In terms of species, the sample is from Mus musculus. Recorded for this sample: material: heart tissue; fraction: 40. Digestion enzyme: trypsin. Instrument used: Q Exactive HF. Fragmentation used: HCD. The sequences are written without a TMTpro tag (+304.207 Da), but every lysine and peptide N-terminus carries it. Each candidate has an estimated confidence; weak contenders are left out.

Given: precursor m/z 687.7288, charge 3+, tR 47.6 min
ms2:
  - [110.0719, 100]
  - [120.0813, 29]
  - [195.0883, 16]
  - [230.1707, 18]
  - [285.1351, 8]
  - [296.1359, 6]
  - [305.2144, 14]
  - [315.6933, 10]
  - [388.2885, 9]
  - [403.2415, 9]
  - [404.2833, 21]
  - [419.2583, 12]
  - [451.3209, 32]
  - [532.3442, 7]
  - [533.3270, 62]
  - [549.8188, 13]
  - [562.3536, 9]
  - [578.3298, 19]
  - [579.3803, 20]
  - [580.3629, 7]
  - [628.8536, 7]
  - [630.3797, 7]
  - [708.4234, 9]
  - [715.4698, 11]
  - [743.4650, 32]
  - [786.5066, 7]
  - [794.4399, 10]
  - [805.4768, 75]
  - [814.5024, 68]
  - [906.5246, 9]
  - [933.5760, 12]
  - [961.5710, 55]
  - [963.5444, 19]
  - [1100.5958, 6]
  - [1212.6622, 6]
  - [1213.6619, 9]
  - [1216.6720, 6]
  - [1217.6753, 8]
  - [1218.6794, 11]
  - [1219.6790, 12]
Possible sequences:
* VEPLAFHGTPEQK (confident, 99%)
Mods: only the fixed ones; Chemical formula: C82[13C]14H151N19[15N]4O26; Calculated monoisotopic mass: 2060.1552 Da; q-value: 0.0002; Protein: Beta-hexosaminidase subunit alpha (Hexa, P29416); Position in protein: 436-448; Protein's organism: Mus musculus; Order not fixed by the main ion series: none
What each peak is: imm. H (110.0719) | imm. F (120.0813) | int. HG (195.0883) | int. FH (285.1351) | int. HGT (296.1359) | intact tag (305.2144) | y4^2 (403.2415) | b1 (404.2833) | y1 (451.3209) | b2 (533.3270) | b7^2 (549.8188) | y2-NH3 (562.3536) | b8^2 (578.3298) | y2 (579.3803) | b9^2 (628.8536) | b3 (630.3797) | y3 (708.4234) | a4 (715.4698) | b4 (743.4650) | a5 (786.5066) | y4 (805.4768) | b5 (814.5024) | y5 (906.5246) | a6 (933.5760) | b6 (961.5710) | y6 (963.5444) | y7 (1100.5958)